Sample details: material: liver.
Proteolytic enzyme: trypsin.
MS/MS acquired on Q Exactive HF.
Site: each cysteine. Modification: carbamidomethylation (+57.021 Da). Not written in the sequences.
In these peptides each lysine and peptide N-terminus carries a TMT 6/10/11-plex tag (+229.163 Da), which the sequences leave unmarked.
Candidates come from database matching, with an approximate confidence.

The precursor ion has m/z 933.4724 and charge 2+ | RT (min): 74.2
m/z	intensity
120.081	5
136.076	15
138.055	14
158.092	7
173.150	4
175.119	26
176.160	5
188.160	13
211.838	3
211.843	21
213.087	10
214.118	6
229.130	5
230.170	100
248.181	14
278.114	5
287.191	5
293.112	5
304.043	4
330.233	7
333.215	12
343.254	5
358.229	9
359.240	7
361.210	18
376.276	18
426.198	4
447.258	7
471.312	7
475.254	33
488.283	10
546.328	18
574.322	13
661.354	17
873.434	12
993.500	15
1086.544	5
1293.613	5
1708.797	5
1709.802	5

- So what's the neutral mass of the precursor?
  That works out to 1864.930 Da: (m/z − 1.00728) × 2.

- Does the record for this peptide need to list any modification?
  No modification to report.

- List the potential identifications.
  MNVSPDVNYEELAR (prob. 90%)

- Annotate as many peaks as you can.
  175.119 y1, 359.240 y3, 488.283 y4, 993.500 y8, 361.210 b1, 475.254 b2, 574.322 b3, 661.354 b4, 873.434 b6, 1086.544 b8, 158.092 y1-NH3, 229.130 y2-NH3, 333.215 a1, 447.258 a2, 546.328 a3, 213.087 PD internal, 214.118 NV internal, 278.114 NY internal, 293.112 YE internal, 426.198 PDVN internal, 136.076 imm Y, 230.170 cleaved tag

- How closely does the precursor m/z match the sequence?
  Theory gives m/z 933.4669; the error is then +5.9 ppm.

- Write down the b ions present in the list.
  b1, b2, b3, b4, b6 and b8.